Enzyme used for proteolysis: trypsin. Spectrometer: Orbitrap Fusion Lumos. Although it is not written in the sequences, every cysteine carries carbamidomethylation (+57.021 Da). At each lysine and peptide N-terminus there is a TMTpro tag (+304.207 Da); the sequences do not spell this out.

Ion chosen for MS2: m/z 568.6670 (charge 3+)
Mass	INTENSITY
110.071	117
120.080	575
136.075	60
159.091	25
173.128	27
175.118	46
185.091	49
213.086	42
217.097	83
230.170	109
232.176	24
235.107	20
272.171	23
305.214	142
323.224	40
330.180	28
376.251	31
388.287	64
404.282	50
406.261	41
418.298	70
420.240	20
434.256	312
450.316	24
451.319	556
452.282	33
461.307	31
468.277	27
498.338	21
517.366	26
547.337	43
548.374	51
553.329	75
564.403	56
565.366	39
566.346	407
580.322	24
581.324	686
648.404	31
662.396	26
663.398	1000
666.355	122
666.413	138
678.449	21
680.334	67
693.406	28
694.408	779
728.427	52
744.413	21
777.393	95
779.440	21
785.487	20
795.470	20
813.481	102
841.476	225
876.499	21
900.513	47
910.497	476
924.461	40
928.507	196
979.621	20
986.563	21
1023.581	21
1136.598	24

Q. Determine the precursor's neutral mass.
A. Subtract 1.00728 from the m/z and multiply the result by 3: 1702.979 Da.

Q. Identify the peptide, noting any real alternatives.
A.
* EFLFSLPDK (0.99)

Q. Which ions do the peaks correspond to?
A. 663.398 = y3, 694.408 = b3, 581.324 = b2, 120.080 = immonium F, 451.319 = y1, 910.497 = b5-18, 566.346 = y2, 434.256 = b1, 841.476 = b4, 928.507 = b5, 305.214 = whole tag, 666.413 = a3, 813.481 = a4, 217.097 = int FS-18, 553.329 = a2, 185.091 = int PD-28, 900.513 = a5, 213.086 = int PD, 406.261 = a1, 1023.581 = b6-18, 235.107 = int FS

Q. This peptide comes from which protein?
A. ATPase family AAA domain-containing protein 2 (Atad2, Q8CDM1), residues 248 to 256.

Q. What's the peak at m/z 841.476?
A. m/z 841.476 is b4: the first 4 residues (EFLF), charge 1+.

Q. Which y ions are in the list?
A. y1, y2 and y3.